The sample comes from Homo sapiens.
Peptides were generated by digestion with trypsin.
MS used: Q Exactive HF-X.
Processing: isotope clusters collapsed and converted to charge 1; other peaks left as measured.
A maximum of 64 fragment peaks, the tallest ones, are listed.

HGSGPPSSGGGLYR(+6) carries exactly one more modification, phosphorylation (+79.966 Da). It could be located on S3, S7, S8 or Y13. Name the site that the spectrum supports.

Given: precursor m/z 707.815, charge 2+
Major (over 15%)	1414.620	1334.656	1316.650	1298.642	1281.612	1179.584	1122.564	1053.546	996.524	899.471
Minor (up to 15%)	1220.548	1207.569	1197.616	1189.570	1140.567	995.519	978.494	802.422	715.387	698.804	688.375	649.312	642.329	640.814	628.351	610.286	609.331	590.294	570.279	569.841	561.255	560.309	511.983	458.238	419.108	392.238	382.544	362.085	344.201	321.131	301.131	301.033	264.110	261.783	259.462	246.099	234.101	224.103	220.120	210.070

The assignment to S3 agrees with y9 at 899.471, y10 at 996.524 and y11 at 1053.546, while the assignment to S7 does not. The assignment to S3 agrees with y9 at 899.471, y10 at 996.524 and y11 at 1053.546, while the assignment to S8 does not. The modification must be on S3, not on Y13, to fit y9 at 899.471, y10 at 996.524 and y11 at 1053.546. Site = S3; peptide = HGS(ph)GPPSSGGGLYR(+6).

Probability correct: 99%
Peak assignments:
344.201 → y2
628.351 → y6
715.387 → y7
802.422 → y8
899.471 → y9
996.524 → y10
1053.546 → y11
1220.548 → y12
362.085 → b3
419.108 → b4
1122.564 → y12-H3PO4
1179.584 → y13-H3PO4
590.294 → y13-H3PO4++
264.110 → b3-H3PO4
321.131 → b4-H3PO4
698.804 → p-H2O++
1414.620 → p